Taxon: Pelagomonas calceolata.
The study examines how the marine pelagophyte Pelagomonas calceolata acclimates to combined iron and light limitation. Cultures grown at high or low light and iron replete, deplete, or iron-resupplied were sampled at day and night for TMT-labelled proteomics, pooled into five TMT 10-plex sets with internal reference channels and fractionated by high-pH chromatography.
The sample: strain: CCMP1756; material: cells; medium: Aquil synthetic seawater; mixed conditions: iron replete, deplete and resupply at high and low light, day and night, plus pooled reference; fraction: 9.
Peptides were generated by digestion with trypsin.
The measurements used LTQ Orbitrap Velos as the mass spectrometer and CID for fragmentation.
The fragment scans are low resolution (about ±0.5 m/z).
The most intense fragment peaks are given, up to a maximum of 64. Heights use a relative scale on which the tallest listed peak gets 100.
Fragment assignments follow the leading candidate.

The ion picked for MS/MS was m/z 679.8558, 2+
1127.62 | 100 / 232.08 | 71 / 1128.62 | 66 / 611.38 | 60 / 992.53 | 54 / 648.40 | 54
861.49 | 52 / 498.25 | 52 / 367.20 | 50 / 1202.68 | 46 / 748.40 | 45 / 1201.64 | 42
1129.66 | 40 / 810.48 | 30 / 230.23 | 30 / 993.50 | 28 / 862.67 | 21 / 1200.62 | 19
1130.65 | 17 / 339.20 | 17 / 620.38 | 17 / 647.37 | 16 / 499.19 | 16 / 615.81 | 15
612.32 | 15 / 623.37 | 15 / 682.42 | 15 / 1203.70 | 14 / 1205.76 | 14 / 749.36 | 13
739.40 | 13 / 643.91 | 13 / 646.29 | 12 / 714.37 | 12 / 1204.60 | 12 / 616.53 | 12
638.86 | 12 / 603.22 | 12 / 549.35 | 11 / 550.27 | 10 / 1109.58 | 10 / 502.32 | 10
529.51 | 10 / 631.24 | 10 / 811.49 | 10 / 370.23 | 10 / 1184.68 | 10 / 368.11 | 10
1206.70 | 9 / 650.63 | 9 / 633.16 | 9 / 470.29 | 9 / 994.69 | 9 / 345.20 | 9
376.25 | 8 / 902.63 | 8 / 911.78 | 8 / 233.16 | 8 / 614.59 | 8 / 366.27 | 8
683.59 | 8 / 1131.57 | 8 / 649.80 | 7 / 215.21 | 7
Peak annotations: y2-NH3 at 215.21, y2 at 232.08, a1 or y7(2+) at 339.20, b1 at 367.20, b1 M+1 at 368.11, b5(2+) at 370.23, a2 at 470.29, b2 at 498.25, b2 M+1 at 499.19, y5 at 549.35, b3 at 611.38, b3 M+1 at 612.32, y6 at 620.38, b4 at 682.42, b4 M+1 at 683.59, b5 at 739.40, y8 at 748.40, y8 M+1 at 749.36, b6 at 810.48, b6 M+1 at 811.49, y9 at 861.49, y9 M+1 at 862.67, y10 at 992.53, y10 M+1 at 993.50, b9-H2O at 1109.58, b9 at 1127.62, b9 M+1 at 1128.62, b10 at 1184.68
First choice: [TMT6plex]-HMLAGATTDGR
Confidence: almost certain, 99%
Alternatives: -
Modified residues: a TMT 6/10/11-plex tag on the N-terminus
Monoisotopic mass: 1357.6975 Da
Precursor error: -0.4 ppm
Bond coverage: 8 of 10
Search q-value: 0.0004
Protein match: Acetyl-CoA carboxylase (PCAL00307_LOCUS13123, A0A7S4E955)
Position in protein: 1439-1449